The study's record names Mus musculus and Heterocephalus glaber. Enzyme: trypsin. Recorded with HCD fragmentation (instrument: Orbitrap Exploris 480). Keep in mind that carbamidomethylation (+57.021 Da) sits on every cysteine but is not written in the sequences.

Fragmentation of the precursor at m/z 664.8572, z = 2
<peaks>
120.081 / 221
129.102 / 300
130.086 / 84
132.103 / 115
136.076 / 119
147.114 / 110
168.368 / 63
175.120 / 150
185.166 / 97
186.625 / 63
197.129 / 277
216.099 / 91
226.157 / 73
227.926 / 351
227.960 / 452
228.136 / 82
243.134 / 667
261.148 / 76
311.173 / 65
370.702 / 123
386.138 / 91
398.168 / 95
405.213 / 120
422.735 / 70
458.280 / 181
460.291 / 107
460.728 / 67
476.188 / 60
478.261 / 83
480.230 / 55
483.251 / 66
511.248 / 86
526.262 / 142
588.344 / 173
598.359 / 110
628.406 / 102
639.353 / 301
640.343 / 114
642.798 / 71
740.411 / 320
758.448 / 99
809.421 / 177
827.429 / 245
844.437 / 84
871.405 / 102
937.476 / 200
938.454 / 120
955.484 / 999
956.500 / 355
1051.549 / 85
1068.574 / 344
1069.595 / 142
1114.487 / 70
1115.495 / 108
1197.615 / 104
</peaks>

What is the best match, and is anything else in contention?
KPANDITSQLEI
How sure: 99%

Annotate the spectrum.
  132.10 y1+
  216.10 int(SQ)
  226.16 b2+
  243.13 y2-H2O+
  261.15 y2+
  311.17 b6-H2O++
  370.70 b7++
  398.17 int(PAND)
  405.21 b8-H2O++
  526.26 b5+
  639.35 b6+
  809.42 b8-H2O+
  827.43 b8+
  937.48 b9-H2O+
  938.45 b9-NH3+
  955.48 b9+
  1051.55 b10-NH3+
  1068.57 b10+
  1197.62 b11+

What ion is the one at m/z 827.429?
The ion observed at m/z 827.429 is b8+. It represents the first 8 residues (KPANDITS), charge 1+.

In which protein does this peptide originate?
SERPINE1 mRNA-binding protein 1 (Serbp1, Q9CY58, Mus musculus), residues 345 to 356; number of other genes with the same peptide: 2.

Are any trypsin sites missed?
Missed sites: 0.

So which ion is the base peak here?
Assignment for m/z 955.484: b9+, i.e. the first 9 residues (KPANDITSQ), charge 1+.